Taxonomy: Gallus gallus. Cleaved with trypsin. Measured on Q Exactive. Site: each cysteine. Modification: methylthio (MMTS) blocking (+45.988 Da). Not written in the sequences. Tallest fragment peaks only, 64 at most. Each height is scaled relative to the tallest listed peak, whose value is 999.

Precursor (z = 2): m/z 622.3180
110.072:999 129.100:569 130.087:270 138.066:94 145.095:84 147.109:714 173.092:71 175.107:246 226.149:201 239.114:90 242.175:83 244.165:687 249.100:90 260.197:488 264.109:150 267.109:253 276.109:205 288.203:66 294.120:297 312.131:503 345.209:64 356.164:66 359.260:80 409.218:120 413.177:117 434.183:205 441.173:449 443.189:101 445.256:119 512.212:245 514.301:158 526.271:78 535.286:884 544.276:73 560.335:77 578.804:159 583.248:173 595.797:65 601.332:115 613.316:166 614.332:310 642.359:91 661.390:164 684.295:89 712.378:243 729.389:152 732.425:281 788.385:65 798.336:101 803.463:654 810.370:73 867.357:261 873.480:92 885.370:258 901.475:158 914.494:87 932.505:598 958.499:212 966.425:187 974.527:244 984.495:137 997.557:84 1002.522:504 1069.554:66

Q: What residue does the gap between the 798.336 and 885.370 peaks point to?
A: The gap is 87.034, which matches serine (S), residue mass 87.032.

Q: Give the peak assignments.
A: y2 +LK at 260.197 | y5 +NSV at 560.335 | y6 +T at 661.390 | y7 +A at 732.425 | y8 +A at 803.463 | y9 +E at 932.505 | y10^2 +H at 535.286 | y11^2 +S at 578.804 | b3 +SSH at 312.131 | b4 +E at 441.173 | b5 +A at 512.212 | b6 +A at 583.248 | b7 +T at 684.295 | b8 +N at 798.336 | b9 +S at 885.370 | b9^2 at 443.189 | y1-NH3 at 130.087 | y9-H2O at 914.494 | b3-H2O at 294.120 | b9-H2O at 867.357 | b9-H2O^2 at 434.183 | b10-H2O at 966.425 | a4 at 413.177 | p-H2O^2 at 613.316 | internal-AT at 173.092 | internal-HE-CO at 239.114 | internal-HE-H2O at 249.100 | internal-HE at 267.109 | imm(H) at 110.072

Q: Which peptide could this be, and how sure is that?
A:
  SSHEAATNSVLK 99%

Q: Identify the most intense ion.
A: The peak at m/z 110.072 belongs to imm(H), i.e. the immonium ion of histidine.

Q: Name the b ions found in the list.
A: b3, b4, b5, b6, b7, b8 and b9.

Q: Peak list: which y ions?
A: y2, y5, y6, y7, y8, y9, y10 and y11.